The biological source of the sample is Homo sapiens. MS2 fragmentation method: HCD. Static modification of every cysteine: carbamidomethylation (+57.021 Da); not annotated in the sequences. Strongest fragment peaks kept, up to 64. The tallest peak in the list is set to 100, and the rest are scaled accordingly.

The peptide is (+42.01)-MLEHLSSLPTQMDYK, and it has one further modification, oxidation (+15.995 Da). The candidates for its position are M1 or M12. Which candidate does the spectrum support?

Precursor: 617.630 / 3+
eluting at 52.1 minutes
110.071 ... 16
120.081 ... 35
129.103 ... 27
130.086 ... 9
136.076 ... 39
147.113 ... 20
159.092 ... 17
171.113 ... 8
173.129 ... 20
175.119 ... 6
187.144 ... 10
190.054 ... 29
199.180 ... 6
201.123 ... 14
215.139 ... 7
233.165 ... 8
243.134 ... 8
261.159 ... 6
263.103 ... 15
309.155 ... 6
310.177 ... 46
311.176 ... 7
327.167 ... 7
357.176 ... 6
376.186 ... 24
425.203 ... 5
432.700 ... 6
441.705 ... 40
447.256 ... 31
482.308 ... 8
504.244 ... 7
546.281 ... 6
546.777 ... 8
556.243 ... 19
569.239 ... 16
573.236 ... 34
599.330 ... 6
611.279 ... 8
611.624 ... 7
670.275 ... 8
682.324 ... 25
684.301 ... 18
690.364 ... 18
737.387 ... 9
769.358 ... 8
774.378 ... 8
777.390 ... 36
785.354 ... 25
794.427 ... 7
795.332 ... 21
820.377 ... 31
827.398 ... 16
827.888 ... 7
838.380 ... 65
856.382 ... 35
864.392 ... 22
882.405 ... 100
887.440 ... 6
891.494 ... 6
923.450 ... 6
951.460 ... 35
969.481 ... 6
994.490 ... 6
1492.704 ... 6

Checked against y7^2 at 441.705, b7 at 856.382 and y7 at 882.405: M1 fits, no fit for M12. The site is M1: (+42.01)-M(+15.99)LEHLSSLPTQMDYK.

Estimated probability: 99%
Fragment assignments:
147.113,y1
310.177,y2
425.203,y3
556.243,y4
684.301,y5
785.354,y6
882.405,y7
441.705,y7^2
190.054,b1
569.239,b4
682.324,b5
769.358,b6
856.382,b7
969.481,b8
129.103,y1-H2O
130.086,y1-NH3
864.392,y7-H2O
432.700,y7-H2O^2
838.380,b7-H2O
951.460,b8-H2O
611.624,precursor-H2O^3
173.129,internal LS-CO
201.123,internal LS
215.139,internal LE-CO
243.134,internal LE
309.155,internal PTQ-H2O
327.167,internal PTQ
573.236,internal PTQMD
110.071,imm(H)
136.076,imm(Y)